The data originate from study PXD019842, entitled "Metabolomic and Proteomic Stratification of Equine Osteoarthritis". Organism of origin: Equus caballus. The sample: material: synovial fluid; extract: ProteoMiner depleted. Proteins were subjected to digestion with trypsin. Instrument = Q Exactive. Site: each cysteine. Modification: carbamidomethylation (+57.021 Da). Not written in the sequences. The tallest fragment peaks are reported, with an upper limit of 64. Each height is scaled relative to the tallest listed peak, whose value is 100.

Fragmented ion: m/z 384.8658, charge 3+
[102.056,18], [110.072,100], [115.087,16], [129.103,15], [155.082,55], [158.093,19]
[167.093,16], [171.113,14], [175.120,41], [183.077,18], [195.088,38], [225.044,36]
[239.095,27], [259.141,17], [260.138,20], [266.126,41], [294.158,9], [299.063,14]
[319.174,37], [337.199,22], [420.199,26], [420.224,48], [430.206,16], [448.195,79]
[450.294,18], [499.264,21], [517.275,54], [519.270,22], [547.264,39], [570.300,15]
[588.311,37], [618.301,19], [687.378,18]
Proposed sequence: EAAGHVAPTGSR
Posterior probability: 99%
Formula: C47H77N17O17; Calculated monoisotopic mass: 1151.5683 Da; Error: +6.3 ppm; Explained intensity: 71%; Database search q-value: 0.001; Protein match: Perilipin-4 (PLIN4, A0A3Q2LFC7); Measured neutral mass: 1151.576 Da; Order taken from the database: E1-H5, G10-S11
Marked peaks: 175.120 is y1; 319.174 is y3; 420.224 is y4; 517.275 is y5; 259.141 is y5^2; 588.311 is y6; 687.378 is y7; 158.093 is y1-NH3; 499.264 is y5-H2O; 570.300 is y6-H2O; 183.077 is b2-H2O; 448.195 is b5-H2O; 547.264 is b6-H2O; 618.301 is b7-H2O; 102.056 is a1; 167.093 is GH-CO internal; 171.113 is VA internal; 195.088 is GH internal; 266.126 is AGH internal; 294.158 is GHV internal; 110.072 is imm H